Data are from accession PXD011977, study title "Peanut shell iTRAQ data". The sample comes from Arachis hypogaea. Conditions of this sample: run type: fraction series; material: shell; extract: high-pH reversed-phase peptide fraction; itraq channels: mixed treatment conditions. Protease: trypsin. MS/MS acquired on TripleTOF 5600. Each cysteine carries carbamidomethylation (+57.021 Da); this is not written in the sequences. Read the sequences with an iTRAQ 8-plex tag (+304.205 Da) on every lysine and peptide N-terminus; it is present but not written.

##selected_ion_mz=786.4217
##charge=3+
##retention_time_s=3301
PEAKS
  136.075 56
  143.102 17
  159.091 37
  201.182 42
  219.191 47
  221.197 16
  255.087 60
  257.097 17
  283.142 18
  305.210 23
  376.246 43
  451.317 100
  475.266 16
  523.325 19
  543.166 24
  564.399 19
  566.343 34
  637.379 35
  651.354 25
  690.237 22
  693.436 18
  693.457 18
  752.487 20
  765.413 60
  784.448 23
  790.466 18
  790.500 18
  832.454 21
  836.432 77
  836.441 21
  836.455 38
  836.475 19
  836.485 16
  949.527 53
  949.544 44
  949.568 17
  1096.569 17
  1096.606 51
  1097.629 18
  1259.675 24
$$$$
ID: AFQNAIFYLNSFADK
How sure: 0.99
Elemental formula: C97[13C]14H165N25[15N]2O29
Theoretical neutral mass: 2356.2677 Da
Share of listed intensity explained: 42%
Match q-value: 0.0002
Order taken from the database: F2-N4, L9-S11
Peak labels: 136.075 Y immonium, 305.210 cleaved tag, 376.246 b1, 451.317 y1, 566.343 y2, 637.379 y3, 765.413 b4, 784.448 y4, 836.455 b5, 949.544 b6, 1096.606 b7, 1259.675 b8